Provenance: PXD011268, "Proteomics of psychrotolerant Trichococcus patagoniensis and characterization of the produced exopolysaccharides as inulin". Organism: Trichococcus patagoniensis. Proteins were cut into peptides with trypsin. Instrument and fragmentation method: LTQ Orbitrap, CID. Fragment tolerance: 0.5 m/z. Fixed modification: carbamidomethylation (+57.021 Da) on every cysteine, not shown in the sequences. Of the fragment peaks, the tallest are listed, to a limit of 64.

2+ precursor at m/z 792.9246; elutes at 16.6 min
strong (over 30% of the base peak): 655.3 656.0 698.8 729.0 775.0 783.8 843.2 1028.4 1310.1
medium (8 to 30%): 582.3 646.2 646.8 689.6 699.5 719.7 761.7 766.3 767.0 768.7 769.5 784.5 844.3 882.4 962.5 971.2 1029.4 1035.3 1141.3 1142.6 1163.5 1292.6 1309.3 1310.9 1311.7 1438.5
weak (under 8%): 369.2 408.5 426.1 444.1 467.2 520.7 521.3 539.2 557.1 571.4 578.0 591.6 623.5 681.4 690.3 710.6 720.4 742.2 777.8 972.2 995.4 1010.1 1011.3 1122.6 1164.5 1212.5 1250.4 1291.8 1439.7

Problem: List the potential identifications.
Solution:
  STSPALGKGYNSFKK, probability 0.99

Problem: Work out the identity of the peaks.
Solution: 426.1 b5-H2O; 444.1 b5; 539.2 b6-H2O; 557.1 b6; 571.4 y10++; 582.3 b12++; 623.5 y5; 655.3 y12++; 698.8 y13++; 719.7 b14++; 742.2 b8; 783.8 p-H2O++; 843.2 y7; 844.3 y7 iso1; 962.5 b10; 971.2 y8; 972.2 y8 iso1; 1011.3 y9-NH3; 1028.4 y9; 1029.4 y9 iso1; 1141.3 y10; 1163.5 b12; 1164.5 b12 iso1; 1212.5 y11; 1291.8 y12-H2O; 1292.6 b13-H2O or y12-NH3; 1438.5 b14; 1439.7 b14 iso1

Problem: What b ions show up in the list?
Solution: b5, b6, b8, b10, b12 and b14.